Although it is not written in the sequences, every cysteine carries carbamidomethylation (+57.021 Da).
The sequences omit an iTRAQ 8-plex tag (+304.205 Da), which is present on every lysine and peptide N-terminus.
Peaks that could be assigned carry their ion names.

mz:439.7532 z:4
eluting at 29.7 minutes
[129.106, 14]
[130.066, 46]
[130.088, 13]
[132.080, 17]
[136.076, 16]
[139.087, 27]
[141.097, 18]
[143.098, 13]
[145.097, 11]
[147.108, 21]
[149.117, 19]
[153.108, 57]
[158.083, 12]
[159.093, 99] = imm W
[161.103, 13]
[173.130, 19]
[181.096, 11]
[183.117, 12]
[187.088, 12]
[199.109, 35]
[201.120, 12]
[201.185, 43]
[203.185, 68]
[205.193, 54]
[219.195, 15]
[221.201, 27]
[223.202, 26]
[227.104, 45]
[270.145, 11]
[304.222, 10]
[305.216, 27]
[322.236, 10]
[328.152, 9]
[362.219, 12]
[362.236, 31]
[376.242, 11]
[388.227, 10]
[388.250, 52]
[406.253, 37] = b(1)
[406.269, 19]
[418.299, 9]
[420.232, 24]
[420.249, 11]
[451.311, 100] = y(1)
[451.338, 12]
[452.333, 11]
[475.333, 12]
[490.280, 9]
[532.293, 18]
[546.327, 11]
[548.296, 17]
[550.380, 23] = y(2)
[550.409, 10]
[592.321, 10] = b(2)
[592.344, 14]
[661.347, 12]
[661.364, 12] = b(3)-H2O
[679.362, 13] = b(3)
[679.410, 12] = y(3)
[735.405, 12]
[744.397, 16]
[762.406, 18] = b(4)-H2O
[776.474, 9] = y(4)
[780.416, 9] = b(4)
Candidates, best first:
* TWSTVTPEVK [firm, 99%]
Mods: only the fixed ones
Elemental formula: C66[13C]14H130N18[15N]2O23
Calculated mass: 1755.0028 Da
Mass error: -10.9 ppm
Cleavages seen: 8 of 9
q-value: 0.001
Protein: Titin (TTN, A0ABI8A553)
Protein's organism: Felis catus
Neutral mass: 1754.984 Da
Residues whose order the peaks leave open: V5-T6

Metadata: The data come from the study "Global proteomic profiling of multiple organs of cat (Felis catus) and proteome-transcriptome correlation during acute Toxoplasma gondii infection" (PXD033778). Sample origin: Felis catus. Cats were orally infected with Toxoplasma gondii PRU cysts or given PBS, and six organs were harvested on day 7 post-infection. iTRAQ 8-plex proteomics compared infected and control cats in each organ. The sample: time: 7 days post-infection. Proteolytic enzyme: trypsin. Instrument for these spectra: TripleTOF 5600.